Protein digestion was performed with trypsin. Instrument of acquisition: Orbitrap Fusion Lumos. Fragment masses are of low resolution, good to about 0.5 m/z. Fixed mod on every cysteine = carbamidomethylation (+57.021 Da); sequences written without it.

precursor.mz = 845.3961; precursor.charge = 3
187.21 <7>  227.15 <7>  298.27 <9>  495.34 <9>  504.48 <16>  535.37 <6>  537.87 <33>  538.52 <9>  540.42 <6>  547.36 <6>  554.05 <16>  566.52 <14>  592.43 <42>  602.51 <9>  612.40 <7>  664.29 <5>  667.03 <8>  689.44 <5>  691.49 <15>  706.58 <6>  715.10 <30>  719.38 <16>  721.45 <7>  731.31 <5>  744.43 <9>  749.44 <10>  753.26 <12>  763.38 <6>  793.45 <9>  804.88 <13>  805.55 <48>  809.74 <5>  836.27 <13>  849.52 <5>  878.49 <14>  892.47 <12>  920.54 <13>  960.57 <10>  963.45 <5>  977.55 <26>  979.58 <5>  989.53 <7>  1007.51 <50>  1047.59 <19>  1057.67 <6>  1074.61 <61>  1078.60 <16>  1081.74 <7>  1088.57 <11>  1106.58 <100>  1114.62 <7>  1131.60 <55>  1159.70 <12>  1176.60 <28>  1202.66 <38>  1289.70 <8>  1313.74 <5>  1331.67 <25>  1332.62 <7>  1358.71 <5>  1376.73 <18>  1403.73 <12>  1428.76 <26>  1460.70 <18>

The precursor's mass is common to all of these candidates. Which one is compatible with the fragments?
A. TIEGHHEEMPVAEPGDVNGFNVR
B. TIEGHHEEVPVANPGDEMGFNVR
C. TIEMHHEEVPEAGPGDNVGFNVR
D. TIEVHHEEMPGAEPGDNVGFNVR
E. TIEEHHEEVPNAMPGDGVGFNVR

C fits best.

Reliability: confident
Peak assignments: b9+ at 1106.58 | y10+ at 1074.61 | y11+ at 1131.60 | b8+ at 1007.51 | y7+ at 805.55 | y5+ at 592.43 | y12+ at 1202.66 | y10++ at 537.87 | y14++ at 715.10 | y14+ at 1428.76 | y9+ at 977.55 | y13+ at 1331.67 | b13+ at 1460.70 | a9+ at 1078.60 | b8++ at 504.48 | b9++ at 554.05 | y6+ at 691.49 | y11++ at 566.52 | b7+ at 878.49 | y8+ at 920.54 | b12+ at 1403.73 | b9-H2O+ at 1088.57 | b6+ at 749.44 | y9-NH3+ at 960.57 | b11++ at 667.03 | a6+ at 721.45 | y11-NH3+ at 1114.62 | b8-H2O+ at 989.53 | a2+ at 187.21 | b5+ at 612.40 | y4+ at 535.37 | y10-NH3+ at 1057.67 | y13-H2O+ at 1313.74 | a8+ at 979.58